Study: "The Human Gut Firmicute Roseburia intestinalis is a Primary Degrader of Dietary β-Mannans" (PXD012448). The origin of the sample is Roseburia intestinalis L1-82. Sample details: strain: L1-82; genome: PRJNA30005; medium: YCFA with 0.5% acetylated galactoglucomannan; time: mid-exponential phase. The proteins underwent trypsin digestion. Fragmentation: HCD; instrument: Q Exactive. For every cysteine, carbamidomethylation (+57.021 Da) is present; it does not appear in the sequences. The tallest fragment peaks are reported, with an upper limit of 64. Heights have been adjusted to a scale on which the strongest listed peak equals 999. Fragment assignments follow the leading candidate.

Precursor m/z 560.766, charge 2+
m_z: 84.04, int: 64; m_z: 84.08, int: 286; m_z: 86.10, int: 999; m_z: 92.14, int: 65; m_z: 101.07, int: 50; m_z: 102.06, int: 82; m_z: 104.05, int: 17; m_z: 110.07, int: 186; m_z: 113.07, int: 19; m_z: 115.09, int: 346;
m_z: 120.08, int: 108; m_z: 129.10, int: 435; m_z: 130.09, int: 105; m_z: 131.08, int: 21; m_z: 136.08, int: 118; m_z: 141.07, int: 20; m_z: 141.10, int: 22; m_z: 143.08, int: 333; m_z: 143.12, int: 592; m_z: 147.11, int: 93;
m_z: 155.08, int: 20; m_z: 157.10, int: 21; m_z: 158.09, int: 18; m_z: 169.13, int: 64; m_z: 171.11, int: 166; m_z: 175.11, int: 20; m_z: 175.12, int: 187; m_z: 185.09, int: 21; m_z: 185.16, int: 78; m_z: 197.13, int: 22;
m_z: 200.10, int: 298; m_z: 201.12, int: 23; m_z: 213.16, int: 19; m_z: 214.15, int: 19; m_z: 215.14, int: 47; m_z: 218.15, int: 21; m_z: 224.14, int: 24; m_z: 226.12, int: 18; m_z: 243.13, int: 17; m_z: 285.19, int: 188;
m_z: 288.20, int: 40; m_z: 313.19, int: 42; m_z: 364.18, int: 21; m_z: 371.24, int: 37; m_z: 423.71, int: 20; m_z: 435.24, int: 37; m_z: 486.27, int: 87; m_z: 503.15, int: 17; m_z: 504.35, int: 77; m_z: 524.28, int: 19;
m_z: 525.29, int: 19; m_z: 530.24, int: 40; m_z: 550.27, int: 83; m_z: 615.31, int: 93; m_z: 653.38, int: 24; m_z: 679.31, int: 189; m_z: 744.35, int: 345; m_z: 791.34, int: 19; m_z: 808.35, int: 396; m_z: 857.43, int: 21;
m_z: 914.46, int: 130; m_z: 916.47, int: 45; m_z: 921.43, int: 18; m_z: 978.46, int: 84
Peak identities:
175.12	y1
288.20	y2
435.24	y3
550.27	y4
679.31	y5
808.35	y6
921.43	y7
978.46	y8
143.08	b2
200.10	b3
313.19	b4
158.09	y1-17
371.24	y3-64
486.27	y4-64
615.31	y5-64
744.35	y6-64
857.43	y7-64
914.46	y8-64
115.09	a2
285.19	a4
143.12	int(GI-28)
171.11	int(GI)
215.14	int(IE-28)
243.13	int(IE)
84.04	E-18 immonium
86.10	L/I immonium
102.06	E immonium
104.05	M immonium
ID: AAGIEEDM[Oxidation]IR
Estimated probability: 0.90
Mods: oxidation on M8; Formula: C45H77N13O18S; Calculated monoisotopic mass: 1119.5230 Da; Bonds covered: 8 of 9; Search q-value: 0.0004; Source protein: N-acetylmuramoyl-L-alanine amidase (cwlC, C7G9H6); Position in protein: 219-228; Protein's organism: Roseburia intestinalis